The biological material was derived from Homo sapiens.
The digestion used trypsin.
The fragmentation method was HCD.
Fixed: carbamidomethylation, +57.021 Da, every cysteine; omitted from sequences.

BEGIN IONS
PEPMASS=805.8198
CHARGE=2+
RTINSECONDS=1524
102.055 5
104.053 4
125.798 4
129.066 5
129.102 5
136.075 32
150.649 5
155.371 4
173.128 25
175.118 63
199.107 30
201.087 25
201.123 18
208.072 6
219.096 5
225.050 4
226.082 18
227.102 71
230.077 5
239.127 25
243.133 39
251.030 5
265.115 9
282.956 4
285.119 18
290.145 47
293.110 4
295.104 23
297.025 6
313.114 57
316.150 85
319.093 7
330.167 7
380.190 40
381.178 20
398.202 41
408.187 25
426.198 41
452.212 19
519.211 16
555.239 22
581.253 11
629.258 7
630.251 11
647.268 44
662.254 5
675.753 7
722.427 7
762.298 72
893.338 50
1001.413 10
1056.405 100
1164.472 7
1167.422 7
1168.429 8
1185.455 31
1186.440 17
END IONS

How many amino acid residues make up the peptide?
A total of 13 residues.

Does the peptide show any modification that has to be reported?
The answer is yes: cyclisation to pyroglutamate on the N-terminus.

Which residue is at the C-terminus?
That is arginine (R).

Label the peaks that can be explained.
175.118 (y1) | 290.145 (y2) | 519.211 (y4) | 647.268 (y5) | 762.298 (y6) | 893.338 (y7) | 1056.405 (y8) | 1185.455 (y9) | 226.082 (b2) | 313.114 (b3) | 426.198 (b4) | 555.239 (b5) | 629.258 (y5-H2O) | 630.251 (y5-NH3) | 1167.422 (y9-H2O) | 1168.429 (y9-NH3) | 208.072 (b2-H2O) | 295.104 (b3-H2O) | 408.187 (b4-H2O) | 285.119 (a3) | 398.202 (a4) | 173.128 (internal SL-CO) | 201.123 (internal SL) | 230.077 (internal ND) | 243.133 (internal LE) | 265.115 (internal EY-CO) | 293.110 (internal EY) | 330.167 (internal SLE) | 102.055 (imm. E) | 104.053 (imm. M) | 136.075 (imm. Y)

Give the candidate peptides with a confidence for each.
{"[Gln->pyro-Glu]-QNSLEYMDQNDDR": 0.99}

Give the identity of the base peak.
It is y8 at m/z 1056.405: the last 8 residues (YMDQNDDR), charge 1+.

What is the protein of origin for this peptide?
Hepatic and glial cell adhesion molecule (HEPACAM, Q14CZ8), residues 276 to 288.